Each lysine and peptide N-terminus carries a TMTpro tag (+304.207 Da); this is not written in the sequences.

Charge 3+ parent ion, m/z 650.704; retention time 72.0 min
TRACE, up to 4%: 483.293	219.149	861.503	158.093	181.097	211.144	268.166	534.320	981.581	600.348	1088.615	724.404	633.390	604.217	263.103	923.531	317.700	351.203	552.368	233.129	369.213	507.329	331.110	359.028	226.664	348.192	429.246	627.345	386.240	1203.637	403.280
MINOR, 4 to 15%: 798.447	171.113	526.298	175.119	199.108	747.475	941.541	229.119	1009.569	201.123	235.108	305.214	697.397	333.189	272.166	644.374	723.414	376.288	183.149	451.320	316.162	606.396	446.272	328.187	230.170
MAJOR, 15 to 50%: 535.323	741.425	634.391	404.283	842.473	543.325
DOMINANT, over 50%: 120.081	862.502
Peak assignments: 175.119 (y1) | 333.189 (y3) | 446.272 (y4) | 543.325 (y5) | 272.166 (y5++) | 644.374 (y6) | 741.425 (y7) | 842.473 (y8) | 941.541 (y9) | 1088.615 (y10) | 1203.637 (y11) | 404.283 (b1) | 535.323 (b2) | 634.391 (b3) | 747.475 (b4) | 862.502 (b5) | 1009.569 (b6) | 158.093 (y1-NH3) | 316.162 (y3-NH3) | 429.246 (y4-NH3) | 526.298 (y5-NH3) | 627.345 (y6-NH3) | 723.414 (y7-H2O) | 724.404 (y7-NH3) | 923.531 (y9-H2O) | 376.288 (a1) | 507.329 (a2) | 606.396 (a3) | 981.581 (a6) | 171.113 (internal-LG) | 181.097 (internal-TP-H2O) | 183.149 (internal-PL-CO) | 199.108 (internal-TP) | 201.123 (internal-VT) | 211.144 (internal-PL) | 229.119 (internal-LD) | 235.108 (internal-DF-CO) | 263.103 (internal-DF) | 268.166 (internal-PLG) | 328.187 (internal-VLD) | 348.192 (internal-FVT) | 369.213 (internal-TPLG) | 120.081 (imm(F)) | 305.214 (cleaved tag)
Candidate sequences:
#1 VMVLDFVTPTPLGTR	confident, 99%
Monoisotopic mass: 1949.0981 Da; Share of listed intensity explained: 89%; Backbone bonds with an ion: 13 of 14; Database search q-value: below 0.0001; Protein match: Thioredoxin reductase 1, cytoplasmic (TXNRD1, Q16881)

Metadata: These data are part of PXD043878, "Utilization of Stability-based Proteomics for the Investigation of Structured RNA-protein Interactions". Source species: Homo sapiens. Sample conditions: strain: LNCaP; material: nuclear lysate. Enzyme used for proteolysis: trypsin. MS instrument: Orbitrap Exploris 480 | fragmentation: HCD.